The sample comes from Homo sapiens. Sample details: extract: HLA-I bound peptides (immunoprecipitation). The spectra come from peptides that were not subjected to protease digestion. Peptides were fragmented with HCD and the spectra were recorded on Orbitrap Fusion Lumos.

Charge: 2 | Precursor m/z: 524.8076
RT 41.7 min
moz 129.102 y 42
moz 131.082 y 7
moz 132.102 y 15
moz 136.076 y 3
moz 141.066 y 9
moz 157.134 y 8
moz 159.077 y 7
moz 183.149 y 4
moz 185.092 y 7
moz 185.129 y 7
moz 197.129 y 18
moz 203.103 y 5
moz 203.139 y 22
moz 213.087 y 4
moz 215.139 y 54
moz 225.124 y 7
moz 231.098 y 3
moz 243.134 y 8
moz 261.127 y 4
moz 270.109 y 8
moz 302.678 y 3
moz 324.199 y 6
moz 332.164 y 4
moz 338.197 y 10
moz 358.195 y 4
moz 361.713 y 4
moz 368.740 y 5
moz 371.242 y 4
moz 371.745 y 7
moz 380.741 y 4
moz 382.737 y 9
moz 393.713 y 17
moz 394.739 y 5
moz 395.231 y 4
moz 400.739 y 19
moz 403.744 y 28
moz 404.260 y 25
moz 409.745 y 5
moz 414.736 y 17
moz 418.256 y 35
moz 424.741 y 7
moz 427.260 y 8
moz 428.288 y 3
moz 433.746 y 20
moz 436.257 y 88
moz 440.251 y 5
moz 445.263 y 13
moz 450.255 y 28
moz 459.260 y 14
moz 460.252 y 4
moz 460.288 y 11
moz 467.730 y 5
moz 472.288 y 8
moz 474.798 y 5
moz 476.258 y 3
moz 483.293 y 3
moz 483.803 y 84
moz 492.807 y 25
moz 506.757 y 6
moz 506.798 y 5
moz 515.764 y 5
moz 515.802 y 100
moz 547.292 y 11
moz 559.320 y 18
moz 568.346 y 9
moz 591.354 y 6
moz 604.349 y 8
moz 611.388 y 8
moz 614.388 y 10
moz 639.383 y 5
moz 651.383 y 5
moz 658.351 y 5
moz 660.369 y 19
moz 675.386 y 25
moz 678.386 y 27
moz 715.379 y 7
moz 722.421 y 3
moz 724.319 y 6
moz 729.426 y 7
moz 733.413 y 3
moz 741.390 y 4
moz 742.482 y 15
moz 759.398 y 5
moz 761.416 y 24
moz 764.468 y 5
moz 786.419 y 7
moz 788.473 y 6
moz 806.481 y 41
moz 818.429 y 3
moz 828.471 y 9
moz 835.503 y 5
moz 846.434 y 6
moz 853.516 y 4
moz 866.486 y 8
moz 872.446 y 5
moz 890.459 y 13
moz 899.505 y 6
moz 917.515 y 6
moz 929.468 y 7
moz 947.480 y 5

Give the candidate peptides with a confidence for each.
EIKSKM[Oxidation]LAL (0.99)

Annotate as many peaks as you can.
132.102 = y1, 203.139 = y2, 591.354 = y5, 678.386 = y6, 806.481 = y7, 403.744 = y7++, 460.288 = y8++, 243.134 = b2, 917.515 = b8, 459.260 = b8++, 185.129 = y2-H2O, 614.388 = y6-CH4SO, 660.369 = y6-H2O, 742.482 = y7-CH4SO, 788.473 = y7-H2O, 371.745 = y7-CH4SO++, 394.739 = y7-H2O++, 395.231 = y7-NH3++, 428.288 = y8-CH4SO++, 225.124 = b2-H2O, 440.251 = b4-H2O, 568.346 = b5-H2O, 715.379 = b6-H2O, 358.195 = b6-H2O++, 828.471 = b7-H2O, 414.736 = b7-H2O++, 853.516 = b8-CH4SO, 899.505 = b8-H2O, 450.255 = b8-H2O++, 215.139 = a2, 492.807 = prec-CH4SO++, 515.802 = prec-H2O++, 332.164 = int. M[Oxidation]LA, 476.258 = int. SKM[Oxidation]L

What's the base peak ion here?
Ion: prec-H2O++. m/z: 515.802. Corresponds to the whole peptide after loss of water.

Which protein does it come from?
Krev interaction trapped protein 1 (KRIT1, O00522), residues 214 to 222.

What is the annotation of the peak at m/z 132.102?
m/z 132.102 is identified as y1, representing the last residue (L), charge 1+.